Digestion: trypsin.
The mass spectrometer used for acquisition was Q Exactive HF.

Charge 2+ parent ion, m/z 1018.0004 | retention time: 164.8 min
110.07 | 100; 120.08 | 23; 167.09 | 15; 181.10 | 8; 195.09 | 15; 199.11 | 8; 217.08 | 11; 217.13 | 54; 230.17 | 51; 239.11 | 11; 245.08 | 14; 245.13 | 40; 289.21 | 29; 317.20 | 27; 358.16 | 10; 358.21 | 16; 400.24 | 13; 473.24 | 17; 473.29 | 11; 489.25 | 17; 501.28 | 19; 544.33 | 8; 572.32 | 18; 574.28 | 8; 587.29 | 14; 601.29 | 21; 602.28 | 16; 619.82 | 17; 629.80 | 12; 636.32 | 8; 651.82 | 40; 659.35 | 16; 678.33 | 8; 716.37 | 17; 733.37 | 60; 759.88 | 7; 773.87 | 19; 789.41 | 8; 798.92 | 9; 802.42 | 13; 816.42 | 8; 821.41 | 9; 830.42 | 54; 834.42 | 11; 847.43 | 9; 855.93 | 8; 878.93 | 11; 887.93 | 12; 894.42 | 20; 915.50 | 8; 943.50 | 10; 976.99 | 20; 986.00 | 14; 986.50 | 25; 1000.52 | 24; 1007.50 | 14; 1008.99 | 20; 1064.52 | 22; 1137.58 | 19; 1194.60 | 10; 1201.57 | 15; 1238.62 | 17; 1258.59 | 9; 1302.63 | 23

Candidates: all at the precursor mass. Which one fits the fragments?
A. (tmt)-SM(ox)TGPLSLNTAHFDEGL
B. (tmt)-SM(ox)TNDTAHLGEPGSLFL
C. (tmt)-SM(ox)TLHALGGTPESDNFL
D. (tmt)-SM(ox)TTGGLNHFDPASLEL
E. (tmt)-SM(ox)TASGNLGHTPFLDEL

Which one? E, (tmt)-SM(ox)TASGNLGHTPFLDEL. b and y ion matches: 2 for A, 2 for B, 2 for C, 3 for D and 15 for E.

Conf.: 99%
Interpreted peaks:
imm(H) 110.07
imm(F) 120.08
int GH-28 167.09
int TP-18 181.10
int GH 195.09
int TP 199.11
int DE-28 217.08
int PF-28 217.13
intact tag 230.17
int HT 239.11
int DE 245.08
int PF 245.13
a1 289.21
b1 317.20
y3-18 358.16
int PFL 358.21
b2-64 400.24
int PFLD 473.24
y4 489.25
b3-64 501.28
b4-64 572.32
b10(2+) 601.29
int PFLDE 602.28
b4 636.32
b11(2+) 651.82
b5-64 659.35
b6-64 716.37
y6 733.37
b13(2+) 773.87
b14-18(2+) 821.41
b14(2+) 830.42
y7 834.42
b15-18(2+) 878.93
b15(2+) 887.93
b7 894.42
b8-64 943.50
p-64(2+) 986.00
p-64(2+) M+1 986.50
b9-64 1000.52
b8 1007.50
p-18(2+) 1008.99
b9 1064.52
b10-64 1137.58
b10 1201.57
b11-64 1238.62
b11 1302.63